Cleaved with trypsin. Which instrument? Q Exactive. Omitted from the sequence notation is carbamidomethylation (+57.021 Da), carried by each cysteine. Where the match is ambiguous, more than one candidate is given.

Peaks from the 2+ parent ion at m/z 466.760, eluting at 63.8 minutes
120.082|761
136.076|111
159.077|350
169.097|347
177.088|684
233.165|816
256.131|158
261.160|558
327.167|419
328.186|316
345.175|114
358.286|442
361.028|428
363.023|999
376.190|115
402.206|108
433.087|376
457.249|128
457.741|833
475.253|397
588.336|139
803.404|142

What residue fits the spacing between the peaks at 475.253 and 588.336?
Spacing 113.083 -> leucine or isoleucine (L/I), residue mass 113.084.

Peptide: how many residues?
The peptide has 9 residues.

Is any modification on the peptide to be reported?
Nope.

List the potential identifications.
FIVDLPASA (firm)

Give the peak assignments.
{"177.088": "y2", "345.175": "y4", "261.160": "b2", "475.253": "b4", "588.336": "b5", "159.077": "y2-H2O", "327.167": "y4-H2O", "457.249": "b4-H2O", "233.165": "a2", "169.097": "int(PA)", "256.131": "int(PAS)", "328.186": "int(IVD)", "120.082": "imm F"}

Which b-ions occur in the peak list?
b2, b4 and b5.